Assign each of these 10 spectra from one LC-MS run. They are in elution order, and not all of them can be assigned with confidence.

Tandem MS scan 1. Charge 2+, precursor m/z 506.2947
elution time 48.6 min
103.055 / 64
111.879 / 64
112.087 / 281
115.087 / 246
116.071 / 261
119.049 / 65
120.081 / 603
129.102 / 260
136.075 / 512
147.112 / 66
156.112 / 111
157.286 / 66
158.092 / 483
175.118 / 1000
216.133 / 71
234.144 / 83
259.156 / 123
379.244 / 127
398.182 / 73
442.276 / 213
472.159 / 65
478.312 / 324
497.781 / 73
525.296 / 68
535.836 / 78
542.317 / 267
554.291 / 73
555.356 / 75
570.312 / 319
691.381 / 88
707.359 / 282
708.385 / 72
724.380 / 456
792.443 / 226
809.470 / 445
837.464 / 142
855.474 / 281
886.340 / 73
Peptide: RFH(ox)LPGIR [likely]
Labelled peaks: immonium R-NH3 (112.087) | immonium F (120.081) | y1-NH3+ (158.092) | y1+ (175.118) | y4+ (442.276) | precursor-NH3++ (497.781) | a4+ (542.317) | y5+ (555.356) | b4+ (570.312) | y6-NH3+ (691.381) | b6-NH3+ (707.359) | b6+ (724.380) | a7+ (809.470) | b7+ (837.464) | y7+ (855.474)

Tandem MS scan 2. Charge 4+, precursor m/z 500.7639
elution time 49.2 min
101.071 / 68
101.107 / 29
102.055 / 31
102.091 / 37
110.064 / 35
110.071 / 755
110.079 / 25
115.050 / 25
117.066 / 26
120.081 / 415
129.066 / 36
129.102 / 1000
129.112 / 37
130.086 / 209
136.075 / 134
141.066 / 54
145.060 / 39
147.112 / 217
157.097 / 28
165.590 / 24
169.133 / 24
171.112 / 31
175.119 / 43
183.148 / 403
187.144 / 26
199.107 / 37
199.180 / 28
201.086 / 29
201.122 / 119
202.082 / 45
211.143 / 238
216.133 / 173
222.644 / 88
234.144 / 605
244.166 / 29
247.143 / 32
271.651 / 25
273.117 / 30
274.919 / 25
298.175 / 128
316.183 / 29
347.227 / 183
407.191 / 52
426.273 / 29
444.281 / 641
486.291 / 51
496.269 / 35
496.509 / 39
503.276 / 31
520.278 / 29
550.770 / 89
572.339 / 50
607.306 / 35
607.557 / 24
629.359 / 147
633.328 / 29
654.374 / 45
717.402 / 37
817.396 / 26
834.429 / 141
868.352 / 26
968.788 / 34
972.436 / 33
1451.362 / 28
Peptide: KYDLSNLHEIASGGAPLSK [near certain]
Bond coverage: 11 of 18
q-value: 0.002
Labelled peaks: internal GA-CO (101.071) | a1+ (101.107) | immonium E (102.055) | immonium H (110.071) | internal GG (115.050) | internal SG-CO (117.066) | internal GA (129.066) | y1-H2O+ (129.102) | y1-NH3+ (130.086) | immonium Y (136.075) | internal SG (145.060) | y1+ (147.112) | internal PL-CO (183.148) | internal LS (201.122) | internal SN (202.082) | internal PL (211.143) | y2-H2O+ (216.133) | y4++ (222.644) | y2+ (234.144) | internal ASGG (273.117) | internal PLS (298.175) | y3+ (347.227) | b3+ (407.191) | y4-H2O+ (426.273) | y4+ (444.281) | precursor-NH3++++ (496.509) | b4+ (520.278) | b9++ (550.770) | y6+ (572.339) | b5+ (607.306) | y7+ (629.359) | b7+ (834.429)

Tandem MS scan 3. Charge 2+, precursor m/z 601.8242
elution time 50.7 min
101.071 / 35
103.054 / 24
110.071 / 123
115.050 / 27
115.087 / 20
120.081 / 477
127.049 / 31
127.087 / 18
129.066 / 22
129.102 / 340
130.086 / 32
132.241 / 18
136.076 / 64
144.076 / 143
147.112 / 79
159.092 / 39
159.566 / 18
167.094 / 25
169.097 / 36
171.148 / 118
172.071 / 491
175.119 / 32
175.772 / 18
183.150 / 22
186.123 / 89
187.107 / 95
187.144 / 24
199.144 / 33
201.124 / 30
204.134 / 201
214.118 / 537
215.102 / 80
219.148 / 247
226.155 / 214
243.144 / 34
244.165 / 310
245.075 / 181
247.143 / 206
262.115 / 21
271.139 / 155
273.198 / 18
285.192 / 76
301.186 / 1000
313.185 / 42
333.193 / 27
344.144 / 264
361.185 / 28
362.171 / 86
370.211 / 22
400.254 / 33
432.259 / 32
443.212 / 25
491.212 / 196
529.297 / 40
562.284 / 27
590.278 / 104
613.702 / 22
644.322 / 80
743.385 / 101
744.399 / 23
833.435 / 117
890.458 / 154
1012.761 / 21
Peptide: GGVVFVDEVPK(cam) [toss-up] or GGVVFVDE(cam)VPK [long shot]
The fragments leave the site open.
Labelled peaks for the first candidate: b2+ (115.050) | immonium F (120.081) | a3+ (186.123) | y1-NH3+ (187.107) | y1+ (204.134) | b3+ (214.118) | a4+ (285.192) | y2+ (301.186) | b4+ (313.185) | internal VDE (344.144) | internal FVD (362.171) | y3+ (400.254) | internal VDEV (443.212) | internal FVDE (491.212) | y4+ (529.297) | y5+ (644.322) | y6+ (743.385) | y7+ (890.458)

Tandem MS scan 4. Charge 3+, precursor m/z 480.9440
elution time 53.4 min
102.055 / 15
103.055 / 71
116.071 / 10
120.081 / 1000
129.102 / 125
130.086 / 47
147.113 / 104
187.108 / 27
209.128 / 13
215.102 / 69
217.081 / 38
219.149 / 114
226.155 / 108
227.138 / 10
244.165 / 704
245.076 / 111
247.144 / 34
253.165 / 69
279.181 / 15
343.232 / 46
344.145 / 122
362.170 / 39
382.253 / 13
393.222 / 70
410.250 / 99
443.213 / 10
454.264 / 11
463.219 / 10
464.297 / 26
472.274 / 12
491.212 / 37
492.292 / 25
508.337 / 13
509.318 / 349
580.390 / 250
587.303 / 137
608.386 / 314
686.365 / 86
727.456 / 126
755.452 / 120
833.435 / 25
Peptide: (+26)-LRGGVVFVDEVPK [very likely]
Bond coverage: 9 of 12
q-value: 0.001
Labelled peaks: immonium E (102.055) | immonium F (120.081) | y1-H2O+ (129.102) | y1-NH3+ (130.086) | y1+ (147.113) | internal VD-CO (187.108) | internal VD (215.102) | internal DE-CO (217.081) | internal VF-CO (219.149) | y2-H2O+ (226.155) | y2-NH3+ (227.138) | y2+ (244.165) | internal DE (245.076) | internal VF (247.144) | b2-NH3+ (279.181) | y3+ (343.232) | internal VDE (344.145) | internal FVD (362.170) | a4+ (382.253) | b4-NH3+ (393.222) | b4+ (410.250) | internal VDEV (443.213) | y4-H2O+ (454.264) | y4+ (472.274) | internal FVDE (491.212) | b5-NH3+ (492.292) | b5+ (509.318) | a6+ (580.390) | y5+ (587.303) | b6+ (608.386) | y6+ (686.365) | a7+ (727.456) | b7+ (755.452) | y7+ (833.435)

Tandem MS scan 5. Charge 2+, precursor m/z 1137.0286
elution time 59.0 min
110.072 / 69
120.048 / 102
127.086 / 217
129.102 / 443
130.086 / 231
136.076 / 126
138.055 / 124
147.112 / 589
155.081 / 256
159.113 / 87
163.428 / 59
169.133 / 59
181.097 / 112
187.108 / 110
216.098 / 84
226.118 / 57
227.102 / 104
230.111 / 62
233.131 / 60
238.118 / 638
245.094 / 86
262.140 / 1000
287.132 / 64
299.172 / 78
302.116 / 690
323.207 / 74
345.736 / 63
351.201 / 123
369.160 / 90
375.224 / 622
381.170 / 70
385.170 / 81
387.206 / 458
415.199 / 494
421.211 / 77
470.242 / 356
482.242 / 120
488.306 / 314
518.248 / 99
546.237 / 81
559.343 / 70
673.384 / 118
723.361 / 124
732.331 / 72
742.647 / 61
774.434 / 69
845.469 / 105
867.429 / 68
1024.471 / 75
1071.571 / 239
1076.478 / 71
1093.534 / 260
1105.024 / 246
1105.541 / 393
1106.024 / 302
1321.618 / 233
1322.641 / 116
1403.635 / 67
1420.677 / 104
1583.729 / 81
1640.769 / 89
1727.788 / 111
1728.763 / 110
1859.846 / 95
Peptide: GPM(ox)IMSGYVNNPEATNALIDK with a sodium ion in place of a proton (+21.982 Da); the site is not settled [very likely]
Labelled peaks: a2+ (127.086) | y1-H2O+ (129.102) | y1-NH3+ (130.086) | immonium Y (136.076) | y1+ (147.112) | b2+ (155.081) | internal TN (216.098) | b3-CH4SO+ (238.118) | internal PM(ox) (245.094) | y2+ (262.140) | internal ATN (287.132) | internal NAL (299.172) | b3+ (302.116) | b4-CH4SO+ (351.201) | y3+ (375.224) | a4+ (387.206) | b4+ (415.199) | b5-CH4SO+ (482.242) | y4+ (488.306) | a5+ (518.248) | b5+ (546.237) | y5+ (559.343) | y6+ (673.384) | y7+ (774.434) | y8+ (845.469) | y10+ (1093.534) | precursor-CH4SO++ (1105.024) | y12+ (1321.618) | y13+ (1420.677) | y15+ (1640.769) | y16+ (1727.788)

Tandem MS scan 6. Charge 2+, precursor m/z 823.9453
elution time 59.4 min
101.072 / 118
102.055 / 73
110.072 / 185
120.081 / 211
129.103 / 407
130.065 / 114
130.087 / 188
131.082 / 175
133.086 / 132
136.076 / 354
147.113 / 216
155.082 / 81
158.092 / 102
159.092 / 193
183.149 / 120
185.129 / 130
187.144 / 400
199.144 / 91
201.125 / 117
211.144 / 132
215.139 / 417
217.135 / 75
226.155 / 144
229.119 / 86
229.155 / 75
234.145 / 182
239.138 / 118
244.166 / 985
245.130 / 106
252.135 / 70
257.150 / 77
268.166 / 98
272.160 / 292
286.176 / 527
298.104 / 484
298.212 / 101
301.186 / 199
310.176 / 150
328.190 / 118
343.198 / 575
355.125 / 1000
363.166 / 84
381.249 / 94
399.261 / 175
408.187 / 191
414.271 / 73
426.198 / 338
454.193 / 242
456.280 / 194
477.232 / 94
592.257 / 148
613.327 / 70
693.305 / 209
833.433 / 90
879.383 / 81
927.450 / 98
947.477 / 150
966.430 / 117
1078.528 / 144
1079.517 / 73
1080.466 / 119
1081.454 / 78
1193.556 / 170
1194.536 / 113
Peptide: no reliable match

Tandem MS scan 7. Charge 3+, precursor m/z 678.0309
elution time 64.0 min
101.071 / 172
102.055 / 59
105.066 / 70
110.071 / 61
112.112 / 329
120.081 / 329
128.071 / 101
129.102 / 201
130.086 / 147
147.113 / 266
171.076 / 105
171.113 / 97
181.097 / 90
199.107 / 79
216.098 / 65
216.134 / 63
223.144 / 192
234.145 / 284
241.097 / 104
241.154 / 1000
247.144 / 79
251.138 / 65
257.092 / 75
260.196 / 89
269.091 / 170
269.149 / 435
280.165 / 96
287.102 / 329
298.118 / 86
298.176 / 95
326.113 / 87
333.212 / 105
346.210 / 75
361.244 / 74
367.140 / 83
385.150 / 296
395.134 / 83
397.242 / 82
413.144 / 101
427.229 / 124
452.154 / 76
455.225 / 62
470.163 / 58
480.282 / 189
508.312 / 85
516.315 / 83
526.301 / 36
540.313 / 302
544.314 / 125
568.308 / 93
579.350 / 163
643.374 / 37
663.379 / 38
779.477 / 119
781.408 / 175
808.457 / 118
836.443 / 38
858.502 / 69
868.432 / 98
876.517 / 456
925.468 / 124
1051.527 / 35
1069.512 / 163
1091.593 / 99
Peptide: (+26)-ELLNSMNISQPTVVFVSK [very likely]
Bond coverage: 7 of 17
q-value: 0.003
Labelled peaks: immonium Q (101.071) | immonium E (102.055) | immonium F (120.081) | a1+ (128.071) | y1-H2O+ (129.102) | y1-NH3+ (130.086) | y1+ (147.113) | internal PT-CO (171.113) | internal PT-H2O (181.097) | internal PT (199.107) | internal SQ (216.098) | y2-H2O+ (216.134) | y2+ (234.145) | a2+ (241.154) | internal VF (247.144) | b2-H2O+ (251.138) | b2+ (269.149) | internal PTV-H2O (280.165) | internal PTV (298.176) | y3+ (333.212) | internal VVF (346.210) | internal PTVV (397.242) | y4+ (480.282) | internal PTVVF (544.314) | y5+ (579.350) | y8-H2O+ (858.502) | y8+ (876.517)

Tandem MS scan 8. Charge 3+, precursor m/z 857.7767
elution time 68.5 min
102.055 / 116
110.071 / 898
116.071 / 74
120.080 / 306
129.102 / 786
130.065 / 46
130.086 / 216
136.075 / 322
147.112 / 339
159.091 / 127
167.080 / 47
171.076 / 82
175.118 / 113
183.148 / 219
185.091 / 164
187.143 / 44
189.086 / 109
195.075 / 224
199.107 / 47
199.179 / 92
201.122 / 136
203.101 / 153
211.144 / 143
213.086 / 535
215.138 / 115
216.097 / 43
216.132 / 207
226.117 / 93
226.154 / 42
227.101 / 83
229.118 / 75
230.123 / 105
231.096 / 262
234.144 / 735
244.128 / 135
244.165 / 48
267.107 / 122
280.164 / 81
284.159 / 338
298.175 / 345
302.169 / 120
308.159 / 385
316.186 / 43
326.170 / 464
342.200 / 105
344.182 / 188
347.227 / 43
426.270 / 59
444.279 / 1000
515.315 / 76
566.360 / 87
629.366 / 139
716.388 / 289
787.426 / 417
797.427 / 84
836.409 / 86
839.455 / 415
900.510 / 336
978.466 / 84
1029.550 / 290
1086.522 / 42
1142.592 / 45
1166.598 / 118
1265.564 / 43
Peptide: (ac)-STLIDKYDLSNLHEIASGGAPLSK [very likely]
Bond coverage: 13 of 23
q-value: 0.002
Labelled peaks: a1+ (102.055) | immonium H (110.071) | y1-H2O+ (129.102) | y1-NH3+ (130.086) | immonium Y (136.075) | y1+ (147.112) | internal PL-CO (183.148) | internal TL-CO (187.143) | internal LS (201.122) | a2+ (203.101) | internal PL (211.144) | b2-H2O+ (213.086) | internal TL (215.138) | internal ASG (216.097) | y2-H2O+ (216.132) | internal GAP (226.117) | internal ID (229.118) | b2+ (231.096) | y2+ (234.144) | internal DK (244.128) | internal HE (267.107) | internal PLS-H2O (280.164) | internal PLS (298.175) | a3+ (316.186) | b3-H2O+ (326.170) | internal LID (342.200) | b3+ (344.182) | y3+ (347.227) | y4-H2O+ (426.270) | y4+ (444.279) | y5+ (515.315) | y8+ (716.388) | y9+ (787.426) | y16++ (797.427) | b14++ (836.409) | y10+ (900.510) | b8+ (978.466) | y11+ (1029.550) | y12+ (1166.598)

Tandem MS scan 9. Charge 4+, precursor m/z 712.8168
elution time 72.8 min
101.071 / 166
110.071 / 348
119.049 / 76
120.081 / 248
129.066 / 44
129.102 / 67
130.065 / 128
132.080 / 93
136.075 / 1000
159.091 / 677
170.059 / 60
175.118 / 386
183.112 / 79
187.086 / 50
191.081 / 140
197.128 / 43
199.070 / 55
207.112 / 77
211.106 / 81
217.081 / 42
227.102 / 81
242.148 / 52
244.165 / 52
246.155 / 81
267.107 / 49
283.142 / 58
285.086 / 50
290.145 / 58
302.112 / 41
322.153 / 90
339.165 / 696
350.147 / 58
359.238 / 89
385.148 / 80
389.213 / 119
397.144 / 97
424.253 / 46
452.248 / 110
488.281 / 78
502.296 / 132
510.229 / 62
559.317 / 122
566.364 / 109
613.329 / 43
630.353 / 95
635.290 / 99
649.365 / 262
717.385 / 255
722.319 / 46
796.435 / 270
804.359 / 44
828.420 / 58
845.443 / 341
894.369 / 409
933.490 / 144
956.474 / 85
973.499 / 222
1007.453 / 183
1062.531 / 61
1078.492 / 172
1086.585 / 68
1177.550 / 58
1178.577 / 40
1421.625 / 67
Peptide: (+26)-DGWLHSGDIAYWDEDEHFFIVDR [toss-up] or (+26)-DGWLHSGDLAYWDEDEHFFIVDR [toss-up]
I/L variants: identical fragment masses.
Labelled peaks for the first candidate: immonium H (110.071) | immonium F (120.081) | immonium Y (136.075) | immonium W (159.091) | y1+ (175.118) | b2+ (199.070) | internal EH (267.107) | y2+ (290.145) | internal WD (302.112) | internal YW-CO (322.153) | internal YW (350.147) | b3+ (385.148) | y3+ (389.213) | internal HSGD (397.144) | y4+ (502.296) | b5+ (635.290) | y5+ (649.365) | b6+ (722.319) | y6+ (796.435) | y12++ (804.359) | b8+ (894.369) | y7+ (933.490) | b9+ (1007.453) | y8+ (1062.531) | b10+ (1078.492) | y9+ (1177.550) | y11+ (1421.625)

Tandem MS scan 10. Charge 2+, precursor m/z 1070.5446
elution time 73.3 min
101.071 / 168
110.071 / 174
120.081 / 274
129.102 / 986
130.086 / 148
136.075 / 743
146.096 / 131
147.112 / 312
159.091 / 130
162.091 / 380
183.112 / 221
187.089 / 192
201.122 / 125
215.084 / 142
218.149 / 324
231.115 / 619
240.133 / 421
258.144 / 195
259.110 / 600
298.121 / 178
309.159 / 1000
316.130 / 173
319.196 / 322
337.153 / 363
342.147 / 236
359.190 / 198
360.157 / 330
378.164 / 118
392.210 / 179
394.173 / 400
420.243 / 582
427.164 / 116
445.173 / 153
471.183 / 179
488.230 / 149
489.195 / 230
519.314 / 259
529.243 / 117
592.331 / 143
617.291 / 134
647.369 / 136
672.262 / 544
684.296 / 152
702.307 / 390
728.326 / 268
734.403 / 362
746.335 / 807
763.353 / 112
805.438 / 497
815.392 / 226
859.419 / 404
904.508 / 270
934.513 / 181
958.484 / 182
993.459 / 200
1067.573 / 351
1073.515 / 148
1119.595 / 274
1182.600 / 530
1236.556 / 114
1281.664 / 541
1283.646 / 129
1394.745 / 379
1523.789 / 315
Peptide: (+26)-TMTEKEIVDYVASQVTTAK [very likely]
Bond coverage: 17 of 18
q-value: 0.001
Labelled peaks: immonium Q (101.071) | y1-H2O+ (129.102) | y1-NH3+ (130.086) | immonium Y (136.075) | y1+ (147.112) | y2-NH3+ (201.122) | y2+ (218.149) | a2+ (231.115) | internal EK-H2O (240.133) | internal EK (258.144) | b2+ (259.110) | y3+ (319.196) | b3-H2O+ (342.147) | internal TEK (359.190) | b3+ (360.157) | internal VDY (378.164) | y4+ (420.243) | internal TEKE (488.230) | b4+ (489.195) | y5+ (519.314) | b5+ (617.291) | y6+ (647.369) | b6-H2O+ (728.326) | y7+ (734.403) | b6+ (746.335) | y8+ (805.438) | b7+ (859.419) | y9+ (904.508) | b8+ (958.484) | y10+ (1067.573) | b9+ (1073.515) | y11+ (1182.600) | y12+ (1281.664) | y13+ (1394.745) | y14+ (1523.789)

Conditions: The digesting enzyme was trypsin. The spectra come from Q Exactive, and fragmentation was by HCD.